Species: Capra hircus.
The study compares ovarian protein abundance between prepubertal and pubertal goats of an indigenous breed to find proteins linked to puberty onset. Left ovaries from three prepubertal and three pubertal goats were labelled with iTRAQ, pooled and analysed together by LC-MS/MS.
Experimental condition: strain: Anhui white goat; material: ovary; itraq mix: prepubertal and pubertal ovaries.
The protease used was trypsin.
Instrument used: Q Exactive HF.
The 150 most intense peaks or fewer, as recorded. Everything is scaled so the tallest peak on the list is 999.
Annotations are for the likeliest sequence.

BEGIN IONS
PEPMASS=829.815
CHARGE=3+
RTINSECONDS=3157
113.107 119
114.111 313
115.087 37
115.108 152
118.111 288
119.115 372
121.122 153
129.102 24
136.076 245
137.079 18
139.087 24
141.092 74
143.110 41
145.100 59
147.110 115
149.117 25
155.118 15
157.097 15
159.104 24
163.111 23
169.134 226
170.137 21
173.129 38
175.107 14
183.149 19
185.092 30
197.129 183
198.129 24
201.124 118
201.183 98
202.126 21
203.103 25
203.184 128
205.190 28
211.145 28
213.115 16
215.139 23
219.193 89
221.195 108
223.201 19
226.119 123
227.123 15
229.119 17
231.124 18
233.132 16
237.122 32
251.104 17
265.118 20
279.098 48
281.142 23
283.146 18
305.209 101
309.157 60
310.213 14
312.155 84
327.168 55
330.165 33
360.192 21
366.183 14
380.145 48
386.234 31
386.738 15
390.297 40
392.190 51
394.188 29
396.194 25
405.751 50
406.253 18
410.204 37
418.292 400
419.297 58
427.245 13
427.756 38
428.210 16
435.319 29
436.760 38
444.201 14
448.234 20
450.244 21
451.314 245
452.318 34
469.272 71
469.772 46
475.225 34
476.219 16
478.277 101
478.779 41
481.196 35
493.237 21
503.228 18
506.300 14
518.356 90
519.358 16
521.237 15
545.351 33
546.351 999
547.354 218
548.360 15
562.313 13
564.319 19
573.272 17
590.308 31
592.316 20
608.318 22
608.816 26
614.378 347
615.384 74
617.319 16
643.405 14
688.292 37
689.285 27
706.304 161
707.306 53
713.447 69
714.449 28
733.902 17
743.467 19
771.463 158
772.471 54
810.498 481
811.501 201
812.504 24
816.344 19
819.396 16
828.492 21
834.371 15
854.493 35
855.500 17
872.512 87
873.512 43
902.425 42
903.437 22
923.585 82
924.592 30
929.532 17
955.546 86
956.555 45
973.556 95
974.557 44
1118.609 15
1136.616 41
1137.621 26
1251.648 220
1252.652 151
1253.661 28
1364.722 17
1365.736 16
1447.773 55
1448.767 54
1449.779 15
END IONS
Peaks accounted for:
mz,ion
113.11,tag reporter
114.11,tag reporter
115.11,tag reporter
118.11,tag reporter
119.12,tag reporter
121.12,tag reporter
136.08,immonium Y
137.08,immonium Y 13C
169.13,int. PV-CO
170.14,int. PV-CO 13C
173.13,int. TV-CO
175.11,int. TT-CO
183.15,int. LP-CO
185.09,int. TT-H2O
197.13,int. PV
201.12,int. TV
202.13,int. TV 13C
203.10,int. TT
211.15,int. LP
215.14,int. IT
226.12,int. QP
227.12,int. QP 13C
229.12,int. DI
237.12,int. TY-CO
265.12,int. TY
279.10,int. YD
305.21,intact tag
310.21,int. VLP
312.16,int. DIT-H2O
330.17,int. DIT
360.19,int. PVY
380.15,int. TYD
390.30,a1+
405.75,y4++
406.25,y4++ 13C
418.29,b1+
419.30,b1+ 13C
428.21,int. PQTT
451.31,y1+
452.32,y1+ 13C
518.36,a2+
519.36,a2+ 13C
546.35,b2+
547.35,b2+ 13C
548.36,b2+ 13C2
614.38,y2+
615.38,y2+ 13C
643.41,b3+
706.30,int. PQTTYD
707.31,int. PQTTYD 13C
713.45,y3+
714.45,y3+ 13C
743.47,a4+
771.46,b4+
772.47,b4+ 13C
810.50,y4+
811.50,y4+ 13C
812.50,y4+ 13C2
854.49,b5-H2O+
855.50,b5-H2O+ 13C
872.51,b5+
873.51,b5+ 13C
923.59,y5+
924.59,y5+ 13C
955.55,b6-H2O+
956.56,b6-H2O+ 13C
973.56,b6+
974.56,b6+ 13C
1118.61,b7-H2O+
1136.62,b7+
1137.62,b7+ 13C
1251.65,b8+
1252.65,b8+ 13C
1253.66,b8+ 13C2
1364.72,b9+
1365.74,b9+ 13C
1447.77,b10-H2O+
1448.77,b10-H2O+ 13C
1449.78,b10-H2O+ 13C2
Rank 1: [iTRAQ8plex]-LQPQTTYDITVLPVYK[iTRAQ8plex] - firm, 99%
Modified residues: an iTRAQ 8-plex tag on the N-terminus and an iTRAQ 8-plex tag on K16; Elemental formula: C102[13C]14H187N25[15N]2O32; Calculated monoisotopic mass: 2486.4246 Da; Explained intensity: 77%; Bond coverage: 14 of 15; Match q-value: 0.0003; From protein: Collagen type XII alpha 1 chain (COL12A1, A0A452F8J7); Location: 1052-1067; Species: Capra hircus; Precursor neutral mass: 2486.423 Da